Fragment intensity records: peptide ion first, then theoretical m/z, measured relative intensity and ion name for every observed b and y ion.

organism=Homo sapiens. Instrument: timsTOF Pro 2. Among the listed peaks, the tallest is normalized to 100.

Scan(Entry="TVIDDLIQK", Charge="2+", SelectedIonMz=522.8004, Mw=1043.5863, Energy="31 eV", MZ=np.array([275.171, 388.255, 429.234, 616.366, 657.345, 731.393, 844.477]), rel=np.array([37, 61, 81, 53, 53, 92, 100]), ion=["y2", "y3", "b4", "y5", "b6", "y6", "y7"])

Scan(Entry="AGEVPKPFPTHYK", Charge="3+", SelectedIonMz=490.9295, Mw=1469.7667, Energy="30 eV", MZ=np.array([258.108, 310.176, 445.232, 447.235, 548.283, 557.806, 582.325, 645.336, 671.861, 679.377, 700.372, 792.404, 889.457, 1017.552, 1114.604]), rel=np.array([83, 59, 100, 58, 31, 76, 68, 67, 87, 63, 58, 41, 69, 46, 45]), ion=["b3", "y2", "y7++", "y3", "y4", "y9++", "b6", "y5", "y11++", "b7", "y12++", "y6", "y7", "y8", "y9"])

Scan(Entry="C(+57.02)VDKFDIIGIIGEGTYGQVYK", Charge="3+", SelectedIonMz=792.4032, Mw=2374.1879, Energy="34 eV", MZ=np.array([524.760, 581.302, 594.325, 607.806, 878.408, 915.457, 991.492, 1101.521, 1161.597, 1274.681]), rel=np.array([83, 36, 98, 100, 47, 54, 49, 81, 49, 59]), ion=["b9++", "b10++", "y5", "y11++", "b7", "y8", "b8", "y10", "b10", "b11"])

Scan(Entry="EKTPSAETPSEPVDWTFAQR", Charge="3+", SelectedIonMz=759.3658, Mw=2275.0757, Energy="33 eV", MZ=np.array([374.215, 521.283, 560.283, 579.270, 614.314, 622.331, 668.320, 716.846, 743.357, 808.410, 827.883, 844.405, 923.437, 959.453, 1009.976, 1022.505, 1028.490, 1051.489, 1119.558, 1157.532]), rel=np.array([61, 20, 83, 71, 45, 75, 100, 66, 24, 21, 88, 46, 58, 45, 89, 52, 37, 55, 62, 64]), ion=["y3", "y4", "y9++", "b11++", "b6", "y5", "y11++", "y12++", "b7", "y6", "b15++", "b8", "y7", "y17++", "y18++", "y8", "b10", "b19++", "y9", "b11"])